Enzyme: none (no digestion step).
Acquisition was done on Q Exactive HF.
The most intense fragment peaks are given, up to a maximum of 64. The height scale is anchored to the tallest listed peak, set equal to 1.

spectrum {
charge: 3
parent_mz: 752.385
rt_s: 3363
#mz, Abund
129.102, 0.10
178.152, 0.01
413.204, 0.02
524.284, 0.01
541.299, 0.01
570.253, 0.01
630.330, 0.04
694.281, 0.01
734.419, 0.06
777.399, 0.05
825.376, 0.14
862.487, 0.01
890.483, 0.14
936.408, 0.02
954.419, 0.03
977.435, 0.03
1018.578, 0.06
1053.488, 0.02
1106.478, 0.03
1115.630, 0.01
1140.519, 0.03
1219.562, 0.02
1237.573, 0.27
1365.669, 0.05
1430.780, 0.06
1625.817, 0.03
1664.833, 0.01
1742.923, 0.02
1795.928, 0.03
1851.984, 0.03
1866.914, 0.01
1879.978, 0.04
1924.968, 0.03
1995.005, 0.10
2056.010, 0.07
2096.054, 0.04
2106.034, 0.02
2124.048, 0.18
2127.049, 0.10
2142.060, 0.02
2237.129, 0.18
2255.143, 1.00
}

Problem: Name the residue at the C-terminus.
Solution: L/I (leucine or isoleucine).

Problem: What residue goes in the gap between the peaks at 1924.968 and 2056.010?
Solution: Gap: 131.042 | Match: methionine (M) | Residue mass: 131.040

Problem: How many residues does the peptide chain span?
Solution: 21 residues.

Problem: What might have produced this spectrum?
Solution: KAMEGIFIKPSVEPSAGHDEL
ID confidence: very strong

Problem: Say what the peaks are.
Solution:
413.204 → internal PSVE
570.253 → y5
630.330 → b6
777.399 → b7
825.376 → y8
862.487 → a8
890.483 → b8
936.408 → y9-H2O
954.419 → y9
1018.578 → b9
1053.488 → y10
1115.630 → b10
1140.519 → y11
1219.562 → y12-H2O
1237.573 → y12
1365.669 → y13
1430.780 → b13
1625.817 → y15
1742.923 → b17
1795.928 → y17
1851.984 → a18
1879.978 → b18
1924.968 → y18
1995.005 → b19
2056.010 → y19
2096.054 → a20
2106.034 → b20-H2O
2124.048 → b20
2127.049 → y20
2255.143 → parent

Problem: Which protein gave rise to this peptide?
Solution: Stromal cell-derived factor 2-like protein 1 (SDF2L1, Q9HCN8), residues 201 to 221.